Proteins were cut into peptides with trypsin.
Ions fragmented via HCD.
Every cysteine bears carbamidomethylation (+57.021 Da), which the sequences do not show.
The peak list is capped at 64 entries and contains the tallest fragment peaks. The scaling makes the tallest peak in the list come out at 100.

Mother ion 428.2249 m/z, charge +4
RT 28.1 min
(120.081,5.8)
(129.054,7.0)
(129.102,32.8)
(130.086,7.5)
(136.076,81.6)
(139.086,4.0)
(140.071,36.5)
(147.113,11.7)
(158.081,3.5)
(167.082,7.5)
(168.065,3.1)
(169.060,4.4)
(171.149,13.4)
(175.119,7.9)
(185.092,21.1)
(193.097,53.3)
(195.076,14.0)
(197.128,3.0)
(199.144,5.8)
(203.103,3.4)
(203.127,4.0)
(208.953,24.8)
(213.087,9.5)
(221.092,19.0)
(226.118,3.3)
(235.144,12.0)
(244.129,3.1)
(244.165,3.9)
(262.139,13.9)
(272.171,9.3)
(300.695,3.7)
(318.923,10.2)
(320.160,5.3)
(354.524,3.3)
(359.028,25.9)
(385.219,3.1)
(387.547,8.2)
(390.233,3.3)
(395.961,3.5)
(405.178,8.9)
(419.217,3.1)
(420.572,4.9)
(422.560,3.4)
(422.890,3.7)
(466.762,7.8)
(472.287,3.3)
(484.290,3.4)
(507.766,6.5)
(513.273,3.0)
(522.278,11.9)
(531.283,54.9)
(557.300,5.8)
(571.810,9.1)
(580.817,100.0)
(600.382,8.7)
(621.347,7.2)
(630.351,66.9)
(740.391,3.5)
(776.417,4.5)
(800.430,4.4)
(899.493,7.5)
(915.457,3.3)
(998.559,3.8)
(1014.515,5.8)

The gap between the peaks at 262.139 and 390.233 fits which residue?
Spacing 128.094 -> lysine (K), residue mass 128.095.

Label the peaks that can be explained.
580.817 y10++, 136.076 Y immonium, 630.351 y11++, 531.283 y9++, 193.097 int. GY-CO, 129.102 y1-H2O+, 185.092 int. PS, 221.092 int. GY, 262.139 y2+, 171.149 int. VV-CO, 522.278 y9-H2O++, 147.113 y1+, 213.087 b2-H2O+, 571.810 y10-H2O++, 387.547 y10+++, 466.762 y8++, 130.086 y1-NH3+, 167.082 int. PS-H2O, 621.347 y11-H2O++, 199.144 int. VV, 320.160 int. GYV, 420.572 y11+++, 776.417 y7+, 395.961 y14++++, 740.391 y13++, 484.290 int. VVER, 203.103 a2+, 354.524 y9+++, 390.233 y3+, 385.219 int. VER, 244.129 y2-H2O+

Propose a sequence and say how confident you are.
ETGYVVERPSTTKDK (near certain)